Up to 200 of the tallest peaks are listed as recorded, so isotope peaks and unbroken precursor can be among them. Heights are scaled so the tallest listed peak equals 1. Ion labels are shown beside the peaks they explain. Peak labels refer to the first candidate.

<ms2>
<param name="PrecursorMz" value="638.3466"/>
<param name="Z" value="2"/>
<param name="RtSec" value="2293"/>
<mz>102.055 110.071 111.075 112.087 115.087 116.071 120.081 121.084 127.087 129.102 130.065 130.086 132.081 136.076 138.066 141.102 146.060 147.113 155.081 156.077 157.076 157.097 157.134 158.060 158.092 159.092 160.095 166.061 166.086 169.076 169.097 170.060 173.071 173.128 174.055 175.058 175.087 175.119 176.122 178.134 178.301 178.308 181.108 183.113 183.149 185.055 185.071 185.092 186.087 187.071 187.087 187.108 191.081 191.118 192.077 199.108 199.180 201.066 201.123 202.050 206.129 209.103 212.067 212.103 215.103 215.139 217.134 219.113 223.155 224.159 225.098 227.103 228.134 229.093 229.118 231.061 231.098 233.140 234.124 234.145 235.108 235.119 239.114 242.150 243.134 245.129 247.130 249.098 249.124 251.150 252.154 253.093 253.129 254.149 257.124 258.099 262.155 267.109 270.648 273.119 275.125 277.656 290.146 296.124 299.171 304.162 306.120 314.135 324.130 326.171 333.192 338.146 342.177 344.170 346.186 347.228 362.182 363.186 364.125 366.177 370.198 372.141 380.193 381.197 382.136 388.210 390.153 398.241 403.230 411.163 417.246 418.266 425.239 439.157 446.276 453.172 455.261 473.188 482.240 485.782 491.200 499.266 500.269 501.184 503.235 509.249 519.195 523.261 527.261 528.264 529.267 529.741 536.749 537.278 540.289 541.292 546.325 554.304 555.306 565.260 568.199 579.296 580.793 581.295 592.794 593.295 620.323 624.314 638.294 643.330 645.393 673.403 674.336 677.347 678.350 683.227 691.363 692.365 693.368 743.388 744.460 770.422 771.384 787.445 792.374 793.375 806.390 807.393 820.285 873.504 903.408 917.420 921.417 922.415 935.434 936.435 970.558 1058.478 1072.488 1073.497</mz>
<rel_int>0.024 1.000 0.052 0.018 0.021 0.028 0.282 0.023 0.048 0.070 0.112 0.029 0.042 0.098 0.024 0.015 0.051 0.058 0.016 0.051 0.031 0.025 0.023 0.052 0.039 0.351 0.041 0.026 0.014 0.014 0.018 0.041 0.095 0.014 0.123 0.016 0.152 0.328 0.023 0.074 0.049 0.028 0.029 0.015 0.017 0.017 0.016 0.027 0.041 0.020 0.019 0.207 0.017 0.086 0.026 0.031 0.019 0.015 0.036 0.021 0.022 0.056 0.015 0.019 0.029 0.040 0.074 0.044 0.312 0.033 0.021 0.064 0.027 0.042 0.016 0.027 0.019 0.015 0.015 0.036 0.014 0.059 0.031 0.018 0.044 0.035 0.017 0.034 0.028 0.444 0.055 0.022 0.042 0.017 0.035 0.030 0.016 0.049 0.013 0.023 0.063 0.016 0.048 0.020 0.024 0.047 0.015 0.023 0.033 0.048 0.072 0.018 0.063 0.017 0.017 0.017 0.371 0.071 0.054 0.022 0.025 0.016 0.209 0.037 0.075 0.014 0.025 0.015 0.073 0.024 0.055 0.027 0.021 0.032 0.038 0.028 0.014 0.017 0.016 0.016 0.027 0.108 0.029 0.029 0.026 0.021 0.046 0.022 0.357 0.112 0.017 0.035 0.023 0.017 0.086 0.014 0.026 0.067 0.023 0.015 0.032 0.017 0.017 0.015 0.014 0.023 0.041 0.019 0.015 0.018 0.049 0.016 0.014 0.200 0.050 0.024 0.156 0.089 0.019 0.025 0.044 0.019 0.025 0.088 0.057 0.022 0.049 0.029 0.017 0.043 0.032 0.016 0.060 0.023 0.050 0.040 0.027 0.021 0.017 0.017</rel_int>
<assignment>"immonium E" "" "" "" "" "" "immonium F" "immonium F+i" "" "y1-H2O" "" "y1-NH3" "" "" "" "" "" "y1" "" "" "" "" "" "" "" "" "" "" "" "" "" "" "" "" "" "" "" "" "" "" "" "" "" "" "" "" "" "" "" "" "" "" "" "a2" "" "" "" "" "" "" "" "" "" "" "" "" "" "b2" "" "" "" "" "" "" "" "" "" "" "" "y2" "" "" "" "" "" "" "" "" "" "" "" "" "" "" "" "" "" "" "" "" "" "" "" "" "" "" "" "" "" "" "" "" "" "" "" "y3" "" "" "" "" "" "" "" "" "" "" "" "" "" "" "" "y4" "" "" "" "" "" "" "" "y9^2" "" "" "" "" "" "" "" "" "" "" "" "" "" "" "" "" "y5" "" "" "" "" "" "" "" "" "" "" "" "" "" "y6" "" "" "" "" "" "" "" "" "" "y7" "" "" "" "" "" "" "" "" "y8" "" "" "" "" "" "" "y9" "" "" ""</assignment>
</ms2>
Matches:
- AFSPEVVQALSK	good, 90%
Modifications: none
Elemental formula: C58H94N14O18
Calculated monoisotopic mass: 1274.6871 Da
Error: -6.6 ppm
Matched intensity: 8%
Cleavages seen: 10 of 11
Protein: 15-hydroxyprostaglandin dehydrogenase [NAD(+)] (O3P69_006842, A0AAW0U176)
Residues: 223-234
Taxon: Scylla paramamosain
Stretches of unproven order: A1-F2

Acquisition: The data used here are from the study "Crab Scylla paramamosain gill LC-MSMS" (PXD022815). Organism: Scylla paramamosain. Proteins were subjected to digestion with trypsin. Instrument: Orbitrap Fusion Lumos (fragmentation by HCD).